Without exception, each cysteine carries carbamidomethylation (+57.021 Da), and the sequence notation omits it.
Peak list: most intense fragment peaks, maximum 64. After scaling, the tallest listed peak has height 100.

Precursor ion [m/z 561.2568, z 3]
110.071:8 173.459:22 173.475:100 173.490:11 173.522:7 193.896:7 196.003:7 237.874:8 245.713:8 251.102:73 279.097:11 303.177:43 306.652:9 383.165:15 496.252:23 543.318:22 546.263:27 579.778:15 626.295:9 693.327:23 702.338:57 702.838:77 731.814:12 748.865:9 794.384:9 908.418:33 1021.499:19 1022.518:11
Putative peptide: DYSASHINTFQDQR
Estimated confidence: near certain, 99%
Could also be: -
PTMs: none; Monoisotopic mass: 1680.7492 Da; Error: -0.4 ppm; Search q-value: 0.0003; Protein: Ribosome biogenesis protein (rei1, B6K4Y2); Residues: 402-415; Protein's organism: Schizosaccharomyces japonicus; Stretches of unproven order: D1-Y2, S3-S5, Q11-D12, Q13-R14
Peaks accounted for: 110.071 -> imm. H | 251.102 -> a2 | 279.097 -> b2 | 303.177 -> y2 | 383.165 -> SASH internal | 546.263 -> y4 | 579.778 -> y9(2+) | 693.327 -> y5 | 702.338 -> y12(2+) | 702.838 -> y12(2+) 13C | 794.384 -> y6 | 908.418 -> y7 | 1021.499 -> y8

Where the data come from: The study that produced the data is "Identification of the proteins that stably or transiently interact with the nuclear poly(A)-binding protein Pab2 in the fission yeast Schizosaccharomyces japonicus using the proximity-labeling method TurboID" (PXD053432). The sample material stems from Schizosaccharomyces japonicus. The study asks which proteins stably or transiently associate with the nuclear poly(A)-binding protein Pab2 in fission yeast Schizosaccharomyces japonicus, as part of work on Pab2's role in centromeric heterochromatin. Biotinylated proteins from a strain expressing Pab2-TurboID were compared with those from the untagged parental strain. Sample details: material: vegetative cells; genotype: Pab2-TurboID fusion; treatment: bait: Pab2-TurboID proximity labeling; extract: streptavidin enrichment of biotinylated proteins. The proteins had been digested by trypsin. Recorded with HCD fragmentation (instrument: Orbitrap Fusion).